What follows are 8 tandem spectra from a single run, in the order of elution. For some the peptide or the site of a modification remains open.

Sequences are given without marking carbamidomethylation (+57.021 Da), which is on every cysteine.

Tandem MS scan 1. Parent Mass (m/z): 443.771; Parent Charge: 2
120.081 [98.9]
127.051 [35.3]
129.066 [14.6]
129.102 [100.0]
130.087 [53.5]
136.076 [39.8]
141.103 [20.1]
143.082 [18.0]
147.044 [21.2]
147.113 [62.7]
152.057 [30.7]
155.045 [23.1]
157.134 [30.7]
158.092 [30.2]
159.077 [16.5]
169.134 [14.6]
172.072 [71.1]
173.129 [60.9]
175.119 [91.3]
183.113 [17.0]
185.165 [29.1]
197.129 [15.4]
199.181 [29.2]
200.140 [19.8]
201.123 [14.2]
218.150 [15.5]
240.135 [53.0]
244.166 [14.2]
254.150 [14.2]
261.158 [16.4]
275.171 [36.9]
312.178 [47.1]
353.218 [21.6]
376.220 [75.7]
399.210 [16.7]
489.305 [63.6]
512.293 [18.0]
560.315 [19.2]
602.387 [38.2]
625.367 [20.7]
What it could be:
  GNIIITGAK - secure, 99%
Theoretical neutral mass: 885.5284 Da
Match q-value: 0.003
From protein: Iron-sulfur binding protein (PMI0773, B4EVC5)
Peak assignments:
120.081 [98.9] [?]
127.051 [35.3] [?]
129.066 [14.6] [?]
129.102 [100.0] [y1-H2O]
130.087 [53.5] [y1-NH3]
136.076 [39.8] [?]
141.103 [20.1] [?]
143.082 [18.0] [?]
147.044 [21.2] [?]
147.113 [62.7] [y1]
152.057 [30.7] [?]
155.045 [23.1] [b2-NH3]
157.134 [30.7] [?]
158.092 [30.2] [?]
159.077 [16.5] [?]
169.134 [14.6] [?]
172.072 [71.1] [b2]
173.129 [60.9] [?]
175.119 [91.3] [?]
183.113 [17.0] [?]
185.165 [29.1] [?]
197.129 [15.4] [?]
199.181 [29.2] [?]
200.140 [19.8] [y2-H2O]
201.123 [14.2] [y2-NH3]
218.150 [15.5] [y2]
240.135 [53.0] [?]
244.166 [14.2] [?]
254.150 [14.2] [?]
261.158 [16.4] [?]
275.171 [36.9] [y3]
312.178 [47.1] [?]
353.218 [21.6] [?]
376.220 [75.7] [y4]
399.210 [16.7] [?]
489.305 [63.6] [y5]
512.293 [18.0] [?]
560.315 [19.2] [?]
602.387 [38.2] [y6]
625.367 [20.7] [?]

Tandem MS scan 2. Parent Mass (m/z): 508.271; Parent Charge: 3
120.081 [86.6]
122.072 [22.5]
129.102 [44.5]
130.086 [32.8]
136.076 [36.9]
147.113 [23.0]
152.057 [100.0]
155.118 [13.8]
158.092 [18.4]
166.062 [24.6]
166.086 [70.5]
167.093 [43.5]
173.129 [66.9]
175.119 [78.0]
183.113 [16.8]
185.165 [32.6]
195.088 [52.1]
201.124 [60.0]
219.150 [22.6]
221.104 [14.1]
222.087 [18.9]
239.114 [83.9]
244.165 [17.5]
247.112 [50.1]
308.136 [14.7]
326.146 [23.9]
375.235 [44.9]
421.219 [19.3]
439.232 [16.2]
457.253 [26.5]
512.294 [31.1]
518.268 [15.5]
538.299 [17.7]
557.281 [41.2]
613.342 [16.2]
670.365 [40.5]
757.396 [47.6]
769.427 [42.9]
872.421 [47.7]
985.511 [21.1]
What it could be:
  THSLVIN(+0.98)GSTHSLR - probable, 90%
Theoretical neutral mass: 1521.7900 Da
From protein: Fructose-1,6-bisphosphatase (glpX, B4EXV7)
Peak assignments:
120.081 [86.6] [?]
122.072 [22.5] [?]
129.102 [44.5] [?]
130.086 [32.8] [?]
136.076 [36.9] [?]
147.113 [23.0] [?]
152.057 [100.0] [?]
155.118 [13.8] [?]
158.092 [18.4] [y1-NH3]
166.062 [24.6] [?]
166.086 [70.5] [?]
167.093 [43.5] [?]
173.129 [66.9] [?]
175.119 [78.0] [y1]
183.113 [16.8] [?]
185.165 [32.6] [?]
195.088 [52.1] [?]
201.124 [60.0] [?]
219.150 [22.6] [?]
221.104 [14.1] [b2-H2O]
222.087 [18.9] [?]
239.114 [83.9] [b2]
244.165 [17.5] [?]
247.112 [50.1] [?]
308.136 [14.7] [b3-H2O]
326.146 [23.9] [b3]
375.235 [44.9] [y3]
421.219 [19.3] [b4-H2O]
439.232 [16.2] [b4]
457.253 [26.5] [?]
512.294 [31.1] [y4]
518.268 [15.5] [?]
538.299 [17.7] [b5]
557.281 [41.2] [?]
613.342 [16.2] [y5]
670.365 [40.5] [?]
757.396 [47.6] [y7]
769.427 [42.9] [?]
872.421 [47.7] [y8]
985.511 [21.1] [y9]

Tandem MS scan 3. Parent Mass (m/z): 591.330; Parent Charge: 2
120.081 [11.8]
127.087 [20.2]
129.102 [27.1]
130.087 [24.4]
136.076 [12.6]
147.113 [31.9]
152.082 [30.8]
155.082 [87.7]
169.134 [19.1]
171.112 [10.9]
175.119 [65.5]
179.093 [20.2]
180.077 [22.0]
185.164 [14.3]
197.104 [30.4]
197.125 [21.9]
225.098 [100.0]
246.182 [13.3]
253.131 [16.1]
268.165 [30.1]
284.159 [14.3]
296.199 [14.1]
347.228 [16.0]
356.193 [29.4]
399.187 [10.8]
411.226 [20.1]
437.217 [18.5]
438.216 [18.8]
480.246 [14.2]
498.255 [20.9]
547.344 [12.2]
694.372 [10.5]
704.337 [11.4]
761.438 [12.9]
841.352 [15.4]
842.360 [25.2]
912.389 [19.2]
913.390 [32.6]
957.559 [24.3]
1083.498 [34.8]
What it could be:
  HSPVVDSITVK - secure, 99%
Theoretical neutral mass: 1180.6452 Da
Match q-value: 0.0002
From protein: Large ribosomal subunit protein bL19 (rplS, B4EUW7)
Cleavage: one end was not made by the enzyme
Peak assignments:
120.081 [11.8] [?]
127.087 [20.2] [?]
129.102 [27.1] [y1-H2O]
130.087 [24.4] [y1-NH3]
136.076 [12.6] [?]
147.113 [31.9] [y1]
152.082 [30.8] [?]
155.082 [87.7] [?]
169.134 [19.1] [?]
171.112 [10.9] [?]
175.119 [65.5] [?]
179.093 [20.2] [?]
180.077 [22.0] [?]
185.164 [14.3] [?]
197.104 [30.4] [a2]
197.125 [21.9] [?]
225.098 [100.0] [b2]
246.182 [13.3] [y2]
253.131 [16.1] [?]
268.165 [30.1] [?]
284.159 [14.3] [int. SPV]
296.199 [14.1] [int. PVV]
347.228 [16.0] [y3]
356.193 [29.4] [?]
399.187 [10.8] [?]
411.226 [20.1] [int. PVVD]
437.217 [18.5] [?]
438.216 [18.8] [?]
480.246 [14.2] [?]
498.255 [20.9] [int. PVVDS]
547.344 [12.2] [y5]
694.372 [10.5] [?]
704.337 [11.4] [b7-H2O]
761.438 [12.9] [y7]
841.352 [15.4] [?]
842.360 [25.2] [?]
912.389 [19.2] [?]
913.390 [32.6] [?]
957.559 [24.3] [y9]
1083.498 [34.8] [?]

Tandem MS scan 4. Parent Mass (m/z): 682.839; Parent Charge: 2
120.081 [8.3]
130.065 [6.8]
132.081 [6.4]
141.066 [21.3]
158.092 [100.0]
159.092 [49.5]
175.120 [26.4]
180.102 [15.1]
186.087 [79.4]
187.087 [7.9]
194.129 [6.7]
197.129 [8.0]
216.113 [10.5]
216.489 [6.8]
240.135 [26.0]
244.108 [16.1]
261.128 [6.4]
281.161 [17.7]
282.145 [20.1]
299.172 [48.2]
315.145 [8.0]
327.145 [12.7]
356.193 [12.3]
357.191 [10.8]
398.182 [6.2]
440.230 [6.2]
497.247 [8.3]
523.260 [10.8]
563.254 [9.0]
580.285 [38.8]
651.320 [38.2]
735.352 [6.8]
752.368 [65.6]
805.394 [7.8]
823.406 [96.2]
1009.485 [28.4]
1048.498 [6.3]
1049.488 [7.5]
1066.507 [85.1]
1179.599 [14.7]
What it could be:
  NALGWATAGGSGFR - secure, 99%
Theoretical neutral mass: 1363.6633 Da
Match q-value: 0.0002
From protein: Small ribosomal subunit protein uS11 (rpsK, B4F1K7)
Cleavage: one end was not made by the enzyme
Peak assignments:
120.081 [8.3] [imm. F]
130.065 [6.8] [?]
132.081 [6.4] [?]
141.066 [21.3] [?]
158.092 [100.0] [a2]
159.092 [49.5] [imm. W]
175.120 [26.4] [y1]
180.102 [15.1] [?]
186.087 [79.4] [b2]
187.087 [7.9] [?]
194.129 [6.7] [?]
197.129 [8.0] [?]
216.113 [10.5] [int. GW-CO]
216.489 [6.8] [?]
240.135 [26.0] [?]
244.108 [16.1] [int. GW]
261.128 [6.4] [?]
281.161 [17.7] [b3-H2O]
282.145 [20.1] [b3-NH3]
299.172 [48.2] [b3]
315.145 [8.0] [int. GWA]
327.145 [12.7] [?]
356.193 [12.3] [b4]
357.191 [10.8] [int. LGW]
398.182 [6.2] [?]
440.230 [6.2] [?]
497.247 [8.3] [?]
523.260 [10.8] [y5]
563.254 [9.0] [y6-NH3]
580.285 [38.8] [y6]
651.320 [38.2] [y7]
735.352 [6.8] [?]
752.368 [65.6] [y8]
805.394 [7.8] [y9-H2O]
823.406 [96.2] [y9]
1009.485 [28.4] [y10]
1048.498 [6.3] [y11-H2O]
1049.488 [7.5] [y11-NH3]
1066.507 [85.1] [y11]
1179.599 [14.7] [y12]

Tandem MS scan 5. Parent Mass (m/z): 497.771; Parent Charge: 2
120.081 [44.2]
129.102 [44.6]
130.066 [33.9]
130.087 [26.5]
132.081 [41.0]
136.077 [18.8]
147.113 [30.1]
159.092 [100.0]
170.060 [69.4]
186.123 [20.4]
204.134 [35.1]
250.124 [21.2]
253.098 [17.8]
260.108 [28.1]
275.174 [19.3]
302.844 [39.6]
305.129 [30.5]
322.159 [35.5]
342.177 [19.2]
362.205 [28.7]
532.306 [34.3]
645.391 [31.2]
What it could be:
  WYIGLSAGK - secure, 99%
Theoretical neutral mass: 993.5284 Da
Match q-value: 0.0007
From protein: NADH-quinone oxidoreductase subunit F (nuoF, B4EZC6)
Cleavage: one end was not made by the enzyme
Peak assignments:
120.081 [44.2] [?]
129.102 [44.6] [y1-H2O]
130.066 [33.9] [?]
130.087 [26.5] [y1-NH3]
132.081 [41.0] [?]
136.077 [18.8] [imm. Y]
147.113 [30.1] [y1]
159.092 [100.0] [imm. W]
170.060 [69.4] [?]
186.123 [20.4] [y2-H2O]
204.134 [35.1] [y2]
250.124 [21.2] [?]
253.098 [17.8] [?]
260.108 [28.1] [?]
275.174 [19.3] [y3]
302.844 [39.6] [?]
305.129 [30.5] [?]
322.159 [35.5] [a2]
342.177 [19.2] [?]
362.205 [28.7] [y4]
532.306 [34.3] [y6]
645.391 [31.2] [y7]

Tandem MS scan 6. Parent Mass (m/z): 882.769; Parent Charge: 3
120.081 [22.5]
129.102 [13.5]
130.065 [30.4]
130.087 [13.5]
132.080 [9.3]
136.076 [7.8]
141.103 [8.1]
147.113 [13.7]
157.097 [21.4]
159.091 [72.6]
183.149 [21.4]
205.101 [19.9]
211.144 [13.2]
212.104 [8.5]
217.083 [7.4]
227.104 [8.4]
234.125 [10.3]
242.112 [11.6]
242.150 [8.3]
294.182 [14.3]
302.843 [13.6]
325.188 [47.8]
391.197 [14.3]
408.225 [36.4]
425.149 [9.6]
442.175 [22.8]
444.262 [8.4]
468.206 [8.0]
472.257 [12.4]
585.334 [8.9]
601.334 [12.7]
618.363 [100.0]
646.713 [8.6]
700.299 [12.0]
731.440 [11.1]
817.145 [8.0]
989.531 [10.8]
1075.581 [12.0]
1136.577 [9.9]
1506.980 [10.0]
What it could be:
  TMGPSPEPNM(+15.99)TILWSEQLPINFK - favoured, 70%
  TMGPSPEPNMTILW(+15.99)SEQLPINFK - outside chance, 10%
The site of the modification is ambiguous.
From protein: Formate acetyltransferase (pflB, B4EV98)
Peak assignments, taking the likeliest candidate:
120.081 [22.5] [imm. F]
129.102 [13.5] [y1-H2O]
130.065 [30.4] [?]
130.087 [13.5] [y1-NH3]
132.080 [9.3] [?]
136.076 [7.8] [?]
141.103 [8.1] [?]
147.113 [13.7] [y1]
157.097 [21.4] [?]
159.091 [72.6] [imm. W]
183.149 [21.4] [int. LP-CO]
205.101 [19.9] [a2]
211.144 [13.2] [int. LP]
212.104 [8.5] [int. PN]
217.083 [7.4] [int. SE]
227.104 [8.4] [int. PE]
234.125 [10.3] [?]
242.112 [11.6] [int. GPS]
242.150 [8.3] [int. QL]
294.182 [14.3] [y2]
302.843 [13.6] [?]
325.188 [47.8] [int. PIN]
391.197 [14.3] [y3-NH3]
408.225 [36.4] [y3]
425.149 [9.6] [?]
442.175 [22.8] [?]
444.262 [8.4] [?]
468.206 [8.0] [?]
472.257 [12.4] [int. PINF]
585.334 [8.9] [?]
601.334 [12.7] [y5-NH3]
618.363 [100.0] [y5]
646.713 [8.6] [?]
700.299 [12.0] [b7]
731.440 [11.1] [y6]
817.145 [8.0] [?]
989.531 [10.8] [?]
1075.581 [12.0] [y9]
1136.577 [9.9] [?]
1506.980 [10.0] [?]

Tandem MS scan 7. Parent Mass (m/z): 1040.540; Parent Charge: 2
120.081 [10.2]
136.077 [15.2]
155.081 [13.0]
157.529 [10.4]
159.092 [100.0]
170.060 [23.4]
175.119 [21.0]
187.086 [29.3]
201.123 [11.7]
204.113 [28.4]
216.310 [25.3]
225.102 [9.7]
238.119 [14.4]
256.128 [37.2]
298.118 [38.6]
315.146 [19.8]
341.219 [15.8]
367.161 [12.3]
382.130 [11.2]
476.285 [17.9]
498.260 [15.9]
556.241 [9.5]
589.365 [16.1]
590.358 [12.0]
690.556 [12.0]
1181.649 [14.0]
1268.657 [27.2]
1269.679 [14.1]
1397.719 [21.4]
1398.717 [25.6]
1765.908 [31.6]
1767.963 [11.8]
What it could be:
  WQPGTLESTLNTYLTLSR - probable, 90%
Theoretical neutral mass: 2079.0637 Da
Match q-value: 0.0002
From protein: Apolipoprotein N-acyltransferase (cutE, B4EV24)
Peak assignments:
120.081 [10.2] [?]
136.077 [15.2] [imm. Y]
155.081 [13.0] [int. PG]
157.529 [10.4] [?]
159.092 [100.0] [imm. W]
170.060 [23.4] [?]
175.119 [21.0] [y1]
187.086 [29.3] [?]
201.123 [11.7] [int. LS]
204.113 [28.4] [?]
216.310 [25.3] [?]
225.102 [9.7] [?]
238.119 [14.4] [int. PGT-H2O]
256.128 [37.2] [int. PGT]
298.118 [38.6] [b2-NH3]
315.146 [19.8] [b2]
341.219 [15.8] [?]
367.161 [12.3] [?]
382.130 [11.2] [?]
476.285 [17.9] [y4]
498.260 [15.9] [?]
556.241 [9.5] [?]
589.365 [16.1] [y5]
590.358 [12.0] [?]
690.556 [12.0] [?]
1181.649 [14.0] [y10]
1268.657 [27.2] [?]
1269.679 [14.1] [?]
1397.719 [21.4] [y12]
1398.717 [25.6] [y12 iso1]
1765.908 [31.6] [y16]
1767.963 [11.8] [?]

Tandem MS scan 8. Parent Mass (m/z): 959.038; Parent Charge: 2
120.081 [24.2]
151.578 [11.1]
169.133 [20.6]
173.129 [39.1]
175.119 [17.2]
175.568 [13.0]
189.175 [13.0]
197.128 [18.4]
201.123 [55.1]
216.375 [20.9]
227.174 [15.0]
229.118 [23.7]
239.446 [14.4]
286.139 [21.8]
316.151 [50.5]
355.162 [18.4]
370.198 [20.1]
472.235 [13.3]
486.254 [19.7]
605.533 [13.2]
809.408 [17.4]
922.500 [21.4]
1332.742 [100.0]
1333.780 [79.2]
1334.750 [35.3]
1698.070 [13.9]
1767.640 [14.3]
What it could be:
  SLDLGVPVTLITESVFAR - probable, 90%
Theoretical neutral mass: 1916.0619 Da
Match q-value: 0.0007
From protein: 6-phosphogluconate dehydrogenase, decarboxylating (gnd, B4ESZ4)
Cleavage: one end was not made by the enzyme
Peak assignments:
120.081 [24.2] [imm. F]
151.578 [11.1] [?]
169.133 [20.6] [int. VP-CO]
173.129 [39.1] [a2]
175.119 [17.2] [y1]
175.568 [13.0] [?]
189.175 [13.0] [?]
197.128 [18.4] [int. VP]
201.123 [55.1] [b2]
216.375 [20.9] [?]
227.174 [15.0] [int. LI]
229.118 [23.7] [int. LD]
239.446 [14.4] [?]
286.139 [21.8] [int. DLG]
316.151 [50.5] [b3]
355.162 [18.4] [?]
370.198 [20.1] [?]
472.235 [13.3] [?]
486.254 [19.7] [b5]
605.533 [13.2] [?]
809.408 [17.4] [y7]
922.500 [21.4] [y8]
1332.742 [100.0] [y12]
1333.780 [79.2] [?]
1334.750 [35.3] [?]
1698.070 [13.9] [?]
1767.640 [14.3] [?]

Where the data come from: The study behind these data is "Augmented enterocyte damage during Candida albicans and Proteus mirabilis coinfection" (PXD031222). Species in the dataset: Candida albicans and Proteus mirabilis HI4320. Experimental condition: strain: HI4320; medium: KBM cell culture medium; treatment: none (unconditioned medium); time: 5 h. Proteins were cut into peptides with trypsin. Instrument: Q Exactive HF.